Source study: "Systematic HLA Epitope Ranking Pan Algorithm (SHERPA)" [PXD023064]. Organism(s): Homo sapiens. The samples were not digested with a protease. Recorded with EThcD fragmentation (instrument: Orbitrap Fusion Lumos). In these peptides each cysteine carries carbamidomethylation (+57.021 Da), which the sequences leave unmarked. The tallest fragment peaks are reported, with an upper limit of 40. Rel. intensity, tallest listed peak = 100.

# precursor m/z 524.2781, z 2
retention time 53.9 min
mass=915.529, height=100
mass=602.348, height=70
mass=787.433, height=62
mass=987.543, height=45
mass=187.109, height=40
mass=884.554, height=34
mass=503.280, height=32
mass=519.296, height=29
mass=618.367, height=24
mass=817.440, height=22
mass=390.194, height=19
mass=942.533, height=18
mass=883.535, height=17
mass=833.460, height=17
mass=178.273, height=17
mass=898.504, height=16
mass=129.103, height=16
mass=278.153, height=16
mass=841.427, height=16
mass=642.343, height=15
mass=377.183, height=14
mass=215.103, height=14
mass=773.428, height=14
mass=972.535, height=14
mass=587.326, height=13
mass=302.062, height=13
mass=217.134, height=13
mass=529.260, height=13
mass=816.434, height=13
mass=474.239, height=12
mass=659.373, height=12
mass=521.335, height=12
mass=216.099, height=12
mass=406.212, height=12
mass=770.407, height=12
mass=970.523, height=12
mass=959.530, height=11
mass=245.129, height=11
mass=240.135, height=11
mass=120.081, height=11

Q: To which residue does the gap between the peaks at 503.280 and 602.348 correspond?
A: A gap of 99.068 fits valine (V), residue mass 99.068.

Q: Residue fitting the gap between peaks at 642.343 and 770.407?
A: That is a gap of 128.064, so it matches glutamine (Q) (residue mass 128.059).

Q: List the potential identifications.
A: {"DVTNVIQKM": "99%"}

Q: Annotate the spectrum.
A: 278.153 = y2; 406.212 = y3; 519.296 = y4; 618.367 = y5; 833.460 = y7; 390.194 = z3; 503.280 = z4; 602.348 = z5; 817.440 = z7; 215.103 = b2; 529.260 = b5; 642.343 = b6; 770.407 = b7; 898.504 = b8; 659.373 = c6; 787.433 = c7; 915.529 = c8; 816.434 = y7-NH3; 187.109 = a2; 216.099 = int(TN)

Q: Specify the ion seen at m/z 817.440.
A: m/z 817.440 corresponds to z7, i.e. the last 7 residues (TNVIQKM), charge 1+.

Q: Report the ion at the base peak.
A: The ion observed at m/z 915.529 is c8. It represents the first 8 residues (DVTNVIQK), charge 1+.

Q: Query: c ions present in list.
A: c6, c7 and c8.

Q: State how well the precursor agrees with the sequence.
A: Calculated m/z: 524.2788; error: -1.3 ppm.